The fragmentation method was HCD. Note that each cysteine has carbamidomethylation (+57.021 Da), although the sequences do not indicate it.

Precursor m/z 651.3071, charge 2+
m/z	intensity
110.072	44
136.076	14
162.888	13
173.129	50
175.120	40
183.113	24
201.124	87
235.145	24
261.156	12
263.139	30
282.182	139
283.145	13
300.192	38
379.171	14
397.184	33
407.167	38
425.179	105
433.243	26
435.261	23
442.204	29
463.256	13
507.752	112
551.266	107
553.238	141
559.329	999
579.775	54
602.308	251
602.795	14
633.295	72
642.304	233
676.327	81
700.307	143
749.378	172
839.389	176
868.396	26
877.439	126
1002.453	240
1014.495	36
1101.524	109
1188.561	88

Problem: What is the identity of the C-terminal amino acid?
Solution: Residue: arginine (R).

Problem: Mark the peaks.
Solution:
175.120: y1
602.308: y5
749.378: y6
877.439: y7
1014.495: y8
507.752: y8 2+
1101.524: y9
551.266: y9 2+
579.775: y10 2+
425.179: b4
553.238: b5
700.307: b6
868.396: b8
407.167: b4-H2O
397.184: a4
642.304: precursor-H2O 2+
110.072: Imm-H

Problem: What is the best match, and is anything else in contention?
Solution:
1. [Acetyl]-TGSHQFPAMQR (99%)